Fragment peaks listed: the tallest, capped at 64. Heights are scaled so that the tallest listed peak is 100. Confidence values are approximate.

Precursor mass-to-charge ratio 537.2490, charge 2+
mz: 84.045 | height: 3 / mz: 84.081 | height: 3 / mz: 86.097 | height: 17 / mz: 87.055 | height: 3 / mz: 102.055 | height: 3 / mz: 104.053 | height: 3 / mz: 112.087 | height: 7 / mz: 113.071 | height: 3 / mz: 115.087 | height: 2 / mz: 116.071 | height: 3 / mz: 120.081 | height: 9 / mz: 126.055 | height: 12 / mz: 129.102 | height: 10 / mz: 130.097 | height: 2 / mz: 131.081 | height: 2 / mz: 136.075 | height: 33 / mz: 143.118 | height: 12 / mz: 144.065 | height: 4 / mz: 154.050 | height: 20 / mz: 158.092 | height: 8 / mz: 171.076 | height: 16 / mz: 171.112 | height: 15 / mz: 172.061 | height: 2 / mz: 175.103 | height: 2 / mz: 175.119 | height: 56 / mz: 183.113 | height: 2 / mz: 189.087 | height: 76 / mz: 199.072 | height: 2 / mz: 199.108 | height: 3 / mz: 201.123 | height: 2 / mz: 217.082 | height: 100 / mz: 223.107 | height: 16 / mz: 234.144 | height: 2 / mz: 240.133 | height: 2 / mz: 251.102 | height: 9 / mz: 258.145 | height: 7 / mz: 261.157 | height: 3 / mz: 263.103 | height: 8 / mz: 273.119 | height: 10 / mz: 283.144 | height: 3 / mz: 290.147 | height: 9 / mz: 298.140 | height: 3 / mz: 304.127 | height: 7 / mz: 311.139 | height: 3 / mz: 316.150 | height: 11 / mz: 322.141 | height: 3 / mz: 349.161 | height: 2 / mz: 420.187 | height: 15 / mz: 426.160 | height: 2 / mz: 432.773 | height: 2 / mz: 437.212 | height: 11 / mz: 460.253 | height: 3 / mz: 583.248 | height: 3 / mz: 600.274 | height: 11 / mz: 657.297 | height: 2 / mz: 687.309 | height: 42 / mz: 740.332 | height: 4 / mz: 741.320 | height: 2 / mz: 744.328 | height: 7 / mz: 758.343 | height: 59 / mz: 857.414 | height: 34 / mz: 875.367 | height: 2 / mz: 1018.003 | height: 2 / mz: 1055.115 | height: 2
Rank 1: SEIGSYFDR
How sure: 99%
Molecular formula: C47H68N12O17 | Calculated mass: 1072.4825 Da | Mass error: +0.8 ppm | Share of listed intensity explained: 72% | Cleavage: one end was not made by the enzyme | Order not fixed by the main ion series: S1-E2
Labelled peaks:
mz,ion
84.045,E-H2O immonium
86.097,L/I immonium
102.055,E immonium
112.087,R-NH3 immonium
120.081,F immonium
136.075,Y immonium
143.118,int. IG-CO
158.092,y(1)-NH3
171.112,int. IG
175.119,y(1)
189.087,a(2)
199.072,b(2)-H2O
217.082,b(2)
223.107,int. SY-CO
240.133,int. IGS-H2O
251.102,int. SY
258.145,int. IGS
263.103,int. FD
273.119,y(2)-NH3
283.144,int. YF-CO
290.147,y(2)
311.139,int. YF
420.187,y(3)-NH3
437.212,y(3)
583.248,y(4)-NH3
600.274,y(4)
687.309,y(5)
744.328,y(6)
857.414,y(7)

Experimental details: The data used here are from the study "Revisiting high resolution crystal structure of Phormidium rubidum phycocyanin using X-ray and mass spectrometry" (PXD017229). The sample derives from Phormidium rubidum A09DM. Recorded for this sample: strain: A09DM; material: purified phycocyanin; extract: Trypsin/Lys-C digest. Cleavage enzyme: trypsin. What were the spectra measured on? Q Exactive.